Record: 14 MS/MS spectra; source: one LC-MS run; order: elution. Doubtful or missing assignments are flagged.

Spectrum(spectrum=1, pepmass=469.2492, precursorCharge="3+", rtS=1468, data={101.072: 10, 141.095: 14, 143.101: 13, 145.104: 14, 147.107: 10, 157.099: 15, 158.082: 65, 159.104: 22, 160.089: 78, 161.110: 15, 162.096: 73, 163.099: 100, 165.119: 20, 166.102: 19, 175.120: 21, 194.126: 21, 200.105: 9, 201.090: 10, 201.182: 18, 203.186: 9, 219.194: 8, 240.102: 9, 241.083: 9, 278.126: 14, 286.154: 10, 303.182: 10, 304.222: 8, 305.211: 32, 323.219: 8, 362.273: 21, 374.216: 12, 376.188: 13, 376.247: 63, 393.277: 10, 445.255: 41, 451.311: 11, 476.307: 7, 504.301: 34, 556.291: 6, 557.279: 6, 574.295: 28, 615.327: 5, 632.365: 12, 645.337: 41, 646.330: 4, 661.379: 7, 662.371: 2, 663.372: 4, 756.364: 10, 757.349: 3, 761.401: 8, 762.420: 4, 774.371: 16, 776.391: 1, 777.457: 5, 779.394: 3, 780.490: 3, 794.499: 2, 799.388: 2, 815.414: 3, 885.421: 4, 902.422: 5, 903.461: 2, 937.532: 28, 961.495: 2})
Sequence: [iTRAQ8plex]-AQQEAEAAQR, firm, 99%
PTMs: an iTRAQ 8-plex tag on the N-terminus
Error: -0.5 ppm
Protein: Tubulin-folding cofactor B (TBCB, Q99426)
Taxon: Homo sapiens
Fragment matches: Q immonium at 101.072, y1 at 175.120, y2-17 at 286.154, y2 at 303.182, cleaved tag at 305.211, y3 at 374.216, b1 at 376.247, y4 at 445.255, a2 at 476.307, b2 at 504.301, y5-18 at 556.291, y5-17 at 557.279, y5 at 574.295, b3 at 632.365, y6 at 645.337, y7-18 at 756.364, y7-17 at 757.349, b4 at 761.401, y7 at 774.371, b5-17 at 815.414, y8-17 at 885.421, y8 at 902.422, b6 at 961.495

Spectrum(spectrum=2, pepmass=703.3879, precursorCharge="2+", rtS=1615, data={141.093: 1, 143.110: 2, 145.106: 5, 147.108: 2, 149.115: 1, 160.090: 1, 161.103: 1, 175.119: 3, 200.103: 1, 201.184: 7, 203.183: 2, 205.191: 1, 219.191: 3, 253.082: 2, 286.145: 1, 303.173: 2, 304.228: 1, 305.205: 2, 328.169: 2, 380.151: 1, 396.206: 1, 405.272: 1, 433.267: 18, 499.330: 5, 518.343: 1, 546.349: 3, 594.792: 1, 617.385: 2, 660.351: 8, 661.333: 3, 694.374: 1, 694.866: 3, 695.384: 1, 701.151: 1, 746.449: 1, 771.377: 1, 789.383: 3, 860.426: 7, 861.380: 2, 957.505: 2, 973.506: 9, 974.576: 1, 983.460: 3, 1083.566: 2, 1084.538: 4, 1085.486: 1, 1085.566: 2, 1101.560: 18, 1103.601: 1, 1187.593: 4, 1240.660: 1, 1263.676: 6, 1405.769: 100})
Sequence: [iTRAQ8plex]-QLAEGTAQQR, firm, 99%
PTMs: an iTRAQ 8-plex tag on the N-terminus
Error: -1.1 ppm
Protein: Plectin (PLEC, Q15149)
Taxon: Homo sapiens
Fragment matches: y1 at 175.119, y2 at 303.173, a1 at 405.272, b1 at 433.267, b2 at 546.349, b3 at 617.385, y6 at 660.351, precursor-18(2+) at 694.374, precursor-17(2+) at 694.866, b4 at 746.449, y7-18 at 771.377, y7 at 789.383, y8 at 860.426, y9 at 973.506, b8 at 1103.601, precursor at 1405.769

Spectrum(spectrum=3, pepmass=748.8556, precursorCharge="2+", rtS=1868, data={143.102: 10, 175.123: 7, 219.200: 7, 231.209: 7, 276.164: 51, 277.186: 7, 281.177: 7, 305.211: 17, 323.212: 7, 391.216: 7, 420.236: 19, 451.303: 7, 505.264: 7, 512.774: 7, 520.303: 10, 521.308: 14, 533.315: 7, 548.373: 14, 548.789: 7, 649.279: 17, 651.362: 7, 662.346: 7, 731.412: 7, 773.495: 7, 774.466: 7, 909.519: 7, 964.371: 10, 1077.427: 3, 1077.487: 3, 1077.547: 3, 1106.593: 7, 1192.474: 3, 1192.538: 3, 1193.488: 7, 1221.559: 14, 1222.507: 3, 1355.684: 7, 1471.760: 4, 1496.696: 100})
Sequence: [iTRAQ8plex]-DLEADEEDTR, good, 90%
PTMs: an iTRAQ 8-plex tag on the N-terminus
Error: +1.4 ppm
Protein: Eukaryotic translation initiation factor 2 subunit 2 (EIF2S2, P20042)
Taxon: Homo sapiens
Fragment matches: y2 at 276.164, cleaved tag at 305.211, b1 at 420.236, b2 at 533.315, y5 at 649.279, y8 at 964.371, y9 at 1077.487, b8 at 1221.559, precursor at 1496.696

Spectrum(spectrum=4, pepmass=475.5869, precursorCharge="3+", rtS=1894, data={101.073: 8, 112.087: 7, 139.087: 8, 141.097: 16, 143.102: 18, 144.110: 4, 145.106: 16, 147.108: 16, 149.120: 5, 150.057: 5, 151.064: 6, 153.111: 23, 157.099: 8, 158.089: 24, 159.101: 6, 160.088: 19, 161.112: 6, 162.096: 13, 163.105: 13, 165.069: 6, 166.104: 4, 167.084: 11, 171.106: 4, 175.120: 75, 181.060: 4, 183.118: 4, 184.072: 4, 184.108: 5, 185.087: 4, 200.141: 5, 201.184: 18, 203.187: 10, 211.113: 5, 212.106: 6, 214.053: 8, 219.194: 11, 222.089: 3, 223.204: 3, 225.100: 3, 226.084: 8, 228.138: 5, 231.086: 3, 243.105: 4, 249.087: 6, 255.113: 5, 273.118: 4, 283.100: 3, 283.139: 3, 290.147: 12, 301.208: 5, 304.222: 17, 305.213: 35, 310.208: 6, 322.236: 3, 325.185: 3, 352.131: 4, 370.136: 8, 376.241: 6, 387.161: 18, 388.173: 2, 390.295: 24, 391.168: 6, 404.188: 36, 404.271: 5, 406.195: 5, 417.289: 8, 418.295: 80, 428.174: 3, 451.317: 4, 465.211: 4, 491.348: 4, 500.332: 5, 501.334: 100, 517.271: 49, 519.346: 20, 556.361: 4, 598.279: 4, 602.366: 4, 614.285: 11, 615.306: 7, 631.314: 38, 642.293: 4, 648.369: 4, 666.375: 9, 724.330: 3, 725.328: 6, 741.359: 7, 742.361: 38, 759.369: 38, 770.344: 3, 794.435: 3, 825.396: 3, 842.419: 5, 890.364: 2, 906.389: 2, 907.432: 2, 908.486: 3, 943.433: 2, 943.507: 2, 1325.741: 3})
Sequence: [iTRAQ8plex]-ITM[Oxidation]QNLNDR, tentative, 50%; else [iTRAQ8plex]-LTM[Oxidation]QNLNDR, tentative, 50%
Fragment matches, assuming the first: R-17 immonium at 112.087, y1 at 175.120, y2-17 at 273.118, y2 at 290.147, cleaved tag at 305.213, y3-17 at 387.161, a1 at 390.295, y3 at 404.188, b1 at 418.295, a2 at 491.348, b2-18 at 501.334, y4 at 517.271, b2 at 519.346, y5-17 at 614.285, y5 at 631.314, b3-18 at 648.369, b3 at 666.375, y6-18 at 741.359, y6-17 at 742.361, y6 at 759.369, b4 at 794.435, b5 at 908.486

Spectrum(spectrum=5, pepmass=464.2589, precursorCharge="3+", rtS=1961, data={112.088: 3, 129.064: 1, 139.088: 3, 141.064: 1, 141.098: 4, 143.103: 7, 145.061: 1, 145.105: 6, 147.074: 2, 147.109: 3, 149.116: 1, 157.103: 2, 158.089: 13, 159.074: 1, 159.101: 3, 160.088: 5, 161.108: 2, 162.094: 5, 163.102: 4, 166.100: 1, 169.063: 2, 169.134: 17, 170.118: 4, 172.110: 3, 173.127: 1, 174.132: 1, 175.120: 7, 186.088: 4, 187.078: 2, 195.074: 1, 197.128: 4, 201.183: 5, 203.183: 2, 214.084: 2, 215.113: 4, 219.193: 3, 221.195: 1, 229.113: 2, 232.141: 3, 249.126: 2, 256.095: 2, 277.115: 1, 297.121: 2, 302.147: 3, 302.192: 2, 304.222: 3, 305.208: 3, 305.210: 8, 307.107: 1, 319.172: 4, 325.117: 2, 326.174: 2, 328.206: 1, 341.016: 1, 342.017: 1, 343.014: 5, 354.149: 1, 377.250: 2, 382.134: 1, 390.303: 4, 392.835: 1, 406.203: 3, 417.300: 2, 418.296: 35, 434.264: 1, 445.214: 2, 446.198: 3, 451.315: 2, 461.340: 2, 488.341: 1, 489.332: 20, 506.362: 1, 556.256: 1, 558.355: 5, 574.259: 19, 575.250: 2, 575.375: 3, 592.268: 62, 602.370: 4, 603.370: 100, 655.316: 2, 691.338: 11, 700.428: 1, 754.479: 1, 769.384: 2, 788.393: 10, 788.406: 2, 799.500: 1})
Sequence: [iTRAQ8plex]-IANPVEGSSGR, firm, 99%
PTMs: an iTRAQ 8-plex tag on the N-terminus
Error: +2.1 ppm
Protein: Poly(rC)-binding protein 1 (PCBP1, Q15365)
Taxon: Homo sapiens
Fragment matches: R-17 immonium at 112.088, int. GS at 145.061, y1-17 at 158.089, y3(2+) at 160.088, int. PV-28 at 169.134, y1 at 175.120, int. AN at 186.088, int. PV at 197.128, y2-17 at 215.113, y2 at 232.141, y3-17 at 302.147, cleaved tag at 305.210, y3 at 319.172, a1 at 390.303, y4 at 406.203, b1 at 418.296, y5-18 at 445.214, y5-17 at 446.198, a2 at 461.340, b2 at 489.332, y6-18 at 574.259, y6-17 at 575.250, a3 at 575.375, y6 at 592.268, b3 at 603.370, y7 at 691.338, b4 at 700.428, y8 at 788.393, b5 at 799.500

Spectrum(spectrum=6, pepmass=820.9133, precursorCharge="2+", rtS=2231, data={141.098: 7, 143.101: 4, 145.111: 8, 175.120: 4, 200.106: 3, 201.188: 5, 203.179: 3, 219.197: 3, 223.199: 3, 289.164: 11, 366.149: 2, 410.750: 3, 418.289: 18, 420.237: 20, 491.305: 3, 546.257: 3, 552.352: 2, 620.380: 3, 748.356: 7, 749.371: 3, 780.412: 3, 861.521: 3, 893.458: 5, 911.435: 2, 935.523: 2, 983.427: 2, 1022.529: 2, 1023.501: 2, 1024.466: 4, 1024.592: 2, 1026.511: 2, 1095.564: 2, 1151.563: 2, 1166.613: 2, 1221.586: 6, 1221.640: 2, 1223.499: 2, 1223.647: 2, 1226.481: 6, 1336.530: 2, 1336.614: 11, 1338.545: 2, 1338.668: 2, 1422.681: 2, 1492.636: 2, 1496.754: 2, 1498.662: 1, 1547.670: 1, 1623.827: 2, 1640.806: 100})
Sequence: [iTRAQ8plex]-DAQELYAAGENR, firm, 99%
PTMs: an iTRAQ 8-plex tag on the N-terminus
Error: +0.7 ppm
Protein: Annexin A11 (ANXA11, P50995)
Taxon: Homo sapiens
Fragment matches: y1 at 175.120, y2 at 289.164, b1 at 420.237, y5 at 546.257, y8 at 893.458, b7 at 1095.564, b8 at 1166.613, y11 at 1221.586

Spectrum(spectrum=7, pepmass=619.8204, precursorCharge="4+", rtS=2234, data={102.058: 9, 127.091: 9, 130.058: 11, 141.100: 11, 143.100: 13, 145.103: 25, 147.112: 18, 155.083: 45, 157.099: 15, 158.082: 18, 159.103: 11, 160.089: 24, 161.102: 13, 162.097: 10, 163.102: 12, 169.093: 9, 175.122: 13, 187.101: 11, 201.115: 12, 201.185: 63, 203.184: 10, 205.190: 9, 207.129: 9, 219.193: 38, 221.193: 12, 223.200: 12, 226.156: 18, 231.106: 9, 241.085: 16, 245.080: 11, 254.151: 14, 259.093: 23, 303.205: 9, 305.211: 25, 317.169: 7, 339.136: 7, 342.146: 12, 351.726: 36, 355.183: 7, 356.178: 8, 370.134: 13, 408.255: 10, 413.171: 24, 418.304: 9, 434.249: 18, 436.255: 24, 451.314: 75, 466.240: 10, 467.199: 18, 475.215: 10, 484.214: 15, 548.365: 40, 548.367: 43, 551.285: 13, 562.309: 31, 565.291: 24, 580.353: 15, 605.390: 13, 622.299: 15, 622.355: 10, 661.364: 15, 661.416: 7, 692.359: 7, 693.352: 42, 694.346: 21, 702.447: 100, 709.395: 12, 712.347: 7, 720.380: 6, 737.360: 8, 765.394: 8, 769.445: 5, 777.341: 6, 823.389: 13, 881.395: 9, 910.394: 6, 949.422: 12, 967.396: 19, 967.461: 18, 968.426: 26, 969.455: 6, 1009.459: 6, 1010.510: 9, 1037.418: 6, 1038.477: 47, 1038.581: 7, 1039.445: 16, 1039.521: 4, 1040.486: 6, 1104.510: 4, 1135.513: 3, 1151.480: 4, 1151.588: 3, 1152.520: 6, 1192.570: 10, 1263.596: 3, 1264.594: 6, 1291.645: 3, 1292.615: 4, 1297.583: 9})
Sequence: [iTRAQ8plex]-MEEESGAPGVPSGNGAPGPK[iTRAQ8plex], firm, 99%
PTMs: an iTRAQ 8-plex tag on the N-terminus and an iTRAQ 8-plex tag on K20
Error: -0.0 ppm
Protein: Heterogeneous nuclear ribonucleoprotein M (HNRNPM, P52272)
Taxon: Homo sapiens
Fragment matches: int. PGV at 254.151, y3(2+) at 303.205, cleaved tag at 305.211, y4(2+) at 351.726, a1 at 408.255, b1 at 436.255, y1 at 451.314, int. PSGNGA at 484.214, y2 at 548.367, b2 at 565.291, y3 at 605.390, b3 at 694.346, y4 at 702.447, b4 at 823.389, b6-18 at 949.422, b7 at 1038.477, b8 at 1135.513

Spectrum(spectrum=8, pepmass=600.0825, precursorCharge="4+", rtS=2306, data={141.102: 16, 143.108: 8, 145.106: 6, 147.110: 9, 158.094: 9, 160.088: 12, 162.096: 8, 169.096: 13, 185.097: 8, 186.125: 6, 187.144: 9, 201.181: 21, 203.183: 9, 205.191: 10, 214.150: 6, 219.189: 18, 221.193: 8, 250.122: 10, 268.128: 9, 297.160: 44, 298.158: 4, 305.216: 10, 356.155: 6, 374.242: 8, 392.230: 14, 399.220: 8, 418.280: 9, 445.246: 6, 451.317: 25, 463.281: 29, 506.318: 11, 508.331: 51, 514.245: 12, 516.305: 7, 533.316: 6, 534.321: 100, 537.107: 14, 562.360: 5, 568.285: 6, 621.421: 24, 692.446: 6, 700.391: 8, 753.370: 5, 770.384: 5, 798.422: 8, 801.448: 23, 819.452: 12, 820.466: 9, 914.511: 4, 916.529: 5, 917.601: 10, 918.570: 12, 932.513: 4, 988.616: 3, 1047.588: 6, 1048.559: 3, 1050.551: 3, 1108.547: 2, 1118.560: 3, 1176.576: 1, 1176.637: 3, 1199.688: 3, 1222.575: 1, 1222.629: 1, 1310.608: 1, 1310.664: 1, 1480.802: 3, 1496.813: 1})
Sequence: [iTRAQ8plex]-SAAPSTLDSSSTAPAQLGK[iTRAQ8plex], good, 90%
PTMs: an iTRAQ 8-plex tag on the N-terminus and an iTRAQ 8-plex tag on K19
Error: +0.0 ppm
Protein: Signal recognition particle receptor subunit beta (SRPRB, Q9Y5M8)
Taxon: Homo sapiens
Fragment matches: int. AP-28 at 141.102, int. AP at 169.096, y1 at 451.317, b2 at 463.281, a3 at 506.318, y2 at 508.331, b3-18 at 516.305, b3 at 534.321, y3 at 621.421, b5-18 at 700.391, b6-18 at 801.448, b6 at 819.452, b7-18 at 914.511, y16(2+) at 932.513, y7 at 988.616

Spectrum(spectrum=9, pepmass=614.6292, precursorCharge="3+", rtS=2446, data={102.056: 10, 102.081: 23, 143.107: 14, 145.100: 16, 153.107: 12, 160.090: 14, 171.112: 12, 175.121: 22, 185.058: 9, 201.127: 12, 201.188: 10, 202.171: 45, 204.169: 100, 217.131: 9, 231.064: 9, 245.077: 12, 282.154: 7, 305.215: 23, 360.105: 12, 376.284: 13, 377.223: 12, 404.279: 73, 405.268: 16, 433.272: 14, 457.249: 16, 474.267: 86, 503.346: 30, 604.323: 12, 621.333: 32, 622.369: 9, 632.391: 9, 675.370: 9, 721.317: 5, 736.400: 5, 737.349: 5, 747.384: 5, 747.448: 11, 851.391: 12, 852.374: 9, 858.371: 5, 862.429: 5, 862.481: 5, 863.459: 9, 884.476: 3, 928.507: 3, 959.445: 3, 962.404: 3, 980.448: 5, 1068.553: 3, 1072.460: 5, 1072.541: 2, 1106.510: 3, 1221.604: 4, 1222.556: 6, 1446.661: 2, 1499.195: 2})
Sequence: [iTRAQ8plex]-VVEDDEDDFPTTR, firm, 99%
PTMs: an iTRAQ 8-plex tag on the N-terminus
Error: +1.3 ppm
Protein: Ceramide transfer protein (CERT1, Q9Y5P4)
Taxon: Homo sapiens
Fragment matches: E immonium at 102.056, y1 at 175.121, int. EDD at 360.105, a1 at 376.284, b1 at 404.279, y4-17 at 457.249, y4 at 474.267, b2 at 503.346, y5 at 621.333, b3 at 632.391, y7 at 851.391, b5 at 862.429, y8-18 at 962.404, y8 at 980.448, b7 at 1106.510

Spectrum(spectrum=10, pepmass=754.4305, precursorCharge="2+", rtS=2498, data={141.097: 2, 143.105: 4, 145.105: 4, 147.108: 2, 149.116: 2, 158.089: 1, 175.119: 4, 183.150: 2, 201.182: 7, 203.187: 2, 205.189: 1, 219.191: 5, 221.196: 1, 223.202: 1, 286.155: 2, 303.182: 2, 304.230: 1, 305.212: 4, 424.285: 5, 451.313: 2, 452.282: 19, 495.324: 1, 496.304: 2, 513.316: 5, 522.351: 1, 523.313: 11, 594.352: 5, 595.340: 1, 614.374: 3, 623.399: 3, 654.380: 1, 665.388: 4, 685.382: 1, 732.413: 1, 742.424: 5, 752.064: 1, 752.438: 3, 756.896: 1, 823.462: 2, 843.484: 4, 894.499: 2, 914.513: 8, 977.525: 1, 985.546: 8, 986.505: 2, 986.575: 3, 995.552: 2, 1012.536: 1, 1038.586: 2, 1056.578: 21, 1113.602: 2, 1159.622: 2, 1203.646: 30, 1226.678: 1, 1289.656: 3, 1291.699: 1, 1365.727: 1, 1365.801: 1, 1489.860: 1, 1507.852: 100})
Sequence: [iTRAQ8plex]-FAAATGATPIAGR, firm, 99%
PTMs: an iTRAQ 8-plex tag on the N-terminus
Error: +0.2 ppm
Fragment matches: y1 at 175.119, y3-17 at 286.155, y3 at 303.182, cleaved tag at 305.212, a1 at 424.285, b1 at 452.282, a2 at 495.324, y5 at 513.316, b2 at 523.313, b3 at 594.352, y6 at 614.374, b4 at 665.388, y8 at 742.424, b6 at 823.462, y9 at 843.484, b7 at 894.499, y10 at 914.513, b8-18 at 977.525, y11 at 985.546, b8 at 995.552, y12-18 at 1038.586, y12 at 1056.578, precursor at 1507.852

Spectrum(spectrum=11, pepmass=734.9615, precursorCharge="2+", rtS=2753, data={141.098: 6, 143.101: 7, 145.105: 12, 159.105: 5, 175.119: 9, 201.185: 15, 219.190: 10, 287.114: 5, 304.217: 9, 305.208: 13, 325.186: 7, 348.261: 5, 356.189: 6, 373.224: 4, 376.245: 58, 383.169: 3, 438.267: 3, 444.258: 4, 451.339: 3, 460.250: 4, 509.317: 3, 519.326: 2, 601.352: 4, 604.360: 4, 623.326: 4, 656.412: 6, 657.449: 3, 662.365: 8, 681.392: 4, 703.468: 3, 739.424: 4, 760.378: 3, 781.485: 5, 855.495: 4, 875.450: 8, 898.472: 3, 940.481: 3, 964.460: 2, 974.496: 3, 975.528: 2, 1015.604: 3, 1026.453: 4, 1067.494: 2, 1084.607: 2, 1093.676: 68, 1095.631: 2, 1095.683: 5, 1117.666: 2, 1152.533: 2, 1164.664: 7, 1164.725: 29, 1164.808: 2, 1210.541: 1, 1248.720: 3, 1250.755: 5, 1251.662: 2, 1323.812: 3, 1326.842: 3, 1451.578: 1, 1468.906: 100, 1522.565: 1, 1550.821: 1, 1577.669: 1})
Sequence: [iTRAQ8plex]-APQVLVLAPTR, firm, 99%
PTMs: an iTRAQ 8-plex tag on the N-terminus
Error: +0.3 ppm
Protein: Nucleolar RNA helicase 2 (DDX21, Q9NR30)
Taxon: Homo sapiens
Fragment matches: y1 at 175.119, int. PQV at 325.186, a1 at 348.261, y3-17 at 356.189, y3 at 373.224, b1 at 376.245, y4 at 444.258, b3 at 601.352, y6 at 656.412, y10 at 1093.676

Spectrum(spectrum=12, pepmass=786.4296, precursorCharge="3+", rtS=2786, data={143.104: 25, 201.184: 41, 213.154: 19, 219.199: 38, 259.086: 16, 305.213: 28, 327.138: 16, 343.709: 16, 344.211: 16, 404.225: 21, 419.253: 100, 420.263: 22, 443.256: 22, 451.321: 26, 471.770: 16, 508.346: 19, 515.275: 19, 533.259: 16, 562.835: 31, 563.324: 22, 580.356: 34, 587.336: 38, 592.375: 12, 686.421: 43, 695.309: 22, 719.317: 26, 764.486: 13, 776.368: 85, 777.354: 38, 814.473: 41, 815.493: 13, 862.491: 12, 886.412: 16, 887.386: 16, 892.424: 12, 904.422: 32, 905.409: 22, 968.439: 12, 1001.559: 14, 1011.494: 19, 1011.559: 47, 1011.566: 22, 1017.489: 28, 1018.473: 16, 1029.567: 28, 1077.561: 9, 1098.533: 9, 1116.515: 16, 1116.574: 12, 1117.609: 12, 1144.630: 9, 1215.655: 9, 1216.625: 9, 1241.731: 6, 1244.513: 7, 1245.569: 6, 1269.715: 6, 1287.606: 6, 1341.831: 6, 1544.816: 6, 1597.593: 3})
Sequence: [iTRAQ8plex]-NPAVQAGSIVVLQGGEETQR, firm, 99%
PTMs: an iTRAQ 8-plex tag on the N-terminus
Error: +0.7 ppm
Protein: Xaa-Pro dipeptidase (PEPD, P12955)
Taxon: Homo sapiens
Fragment matches: cleaved tag at 305.213, y3 at 404.225, b1 at 419.253, y4 at 533.259, b3 at 587.336, b4 at 686.421, y7 at 776.368, b5 at 814.473, y8-18 at 886.412, y8-17 at 887.386, y8 at 904.422, b8-18 at 1011.559, y9 at 1017.489, b8 at 1029.567, y10-18 at 1098.533, y10 at 1116.574, y11 at 1215.655, b10 at 1241.731

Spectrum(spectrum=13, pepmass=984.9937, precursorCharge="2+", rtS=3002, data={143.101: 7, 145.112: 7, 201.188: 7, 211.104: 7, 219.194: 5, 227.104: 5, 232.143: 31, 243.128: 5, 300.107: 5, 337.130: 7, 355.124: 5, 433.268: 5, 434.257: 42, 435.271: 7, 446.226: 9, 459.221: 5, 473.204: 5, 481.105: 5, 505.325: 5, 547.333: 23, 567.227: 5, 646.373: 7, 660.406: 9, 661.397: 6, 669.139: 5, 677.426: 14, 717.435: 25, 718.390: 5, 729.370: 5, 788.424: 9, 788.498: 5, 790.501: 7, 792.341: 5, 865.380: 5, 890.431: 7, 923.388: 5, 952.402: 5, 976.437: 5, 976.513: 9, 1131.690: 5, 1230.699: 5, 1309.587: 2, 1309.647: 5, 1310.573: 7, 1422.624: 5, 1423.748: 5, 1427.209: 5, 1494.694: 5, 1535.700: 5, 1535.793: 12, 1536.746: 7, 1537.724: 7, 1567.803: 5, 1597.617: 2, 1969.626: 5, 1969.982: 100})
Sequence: [iTRAQ8plex]-EILGTAQSVGC[Methylthio]NVDGR, good, 90%
PTMs: an iTRAQ 8-plex tag on the N-terminus and methylthio (MMTS) blocking on C11
Error: +0.9 ppm
Protein: Large ribosomal subunit protein uL11 (RPL12, P30050)
Taxon: Homo sapiens
Fragment matches: y2 at 232.143, b1 at 434.257, b2 at 547.333, b4 at 717.435, y8 at 865.380, y9 at 952.402, y13 at 1309.587, y14 at 1422.624, y15 at 1535.700

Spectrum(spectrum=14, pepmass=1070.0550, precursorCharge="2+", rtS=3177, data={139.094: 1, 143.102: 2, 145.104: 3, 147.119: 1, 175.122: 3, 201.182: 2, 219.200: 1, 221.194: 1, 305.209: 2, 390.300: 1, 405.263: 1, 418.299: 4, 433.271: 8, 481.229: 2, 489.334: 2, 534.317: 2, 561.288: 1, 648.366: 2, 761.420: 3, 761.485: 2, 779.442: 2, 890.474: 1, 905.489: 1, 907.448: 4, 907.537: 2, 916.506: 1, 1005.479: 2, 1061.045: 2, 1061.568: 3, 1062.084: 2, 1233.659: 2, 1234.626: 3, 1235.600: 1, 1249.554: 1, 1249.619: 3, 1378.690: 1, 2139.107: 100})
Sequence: [iTRAQ8plex]-QTNLENLDQAFSVAER, good, 90%
PTMs: an iTRAQ 8-plex tag on the N-terminus
Error: +2.0 ppm
Protein: Plectin (PLEC, Q15149)
Taxon: Homo sapiens
Fragment matches: y1 at 175.122, b1 at 433.271, b2 at 534.317, y5 at 561.288, b3 at 648.366, b5 at 890.474, y8 at 907.448, y9-17 at 1005.479, precursor-18(2+) at 1061.045, y11 at 1249.619, precursor at 2139.107

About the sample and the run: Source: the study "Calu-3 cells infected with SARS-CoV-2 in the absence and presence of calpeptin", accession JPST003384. The sample was taken from Homo sapiens. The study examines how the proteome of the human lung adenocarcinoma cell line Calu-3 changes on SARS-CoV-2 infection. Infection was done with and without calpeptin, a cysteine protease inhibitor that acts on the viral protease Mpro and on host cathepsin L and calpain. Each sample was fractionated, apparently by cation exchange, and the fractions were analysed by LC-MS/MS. Recorded for this sample: strain: Calu-3; material: cells. Digested with trypsin. The instrument in this experiment was TripleTOF 5600.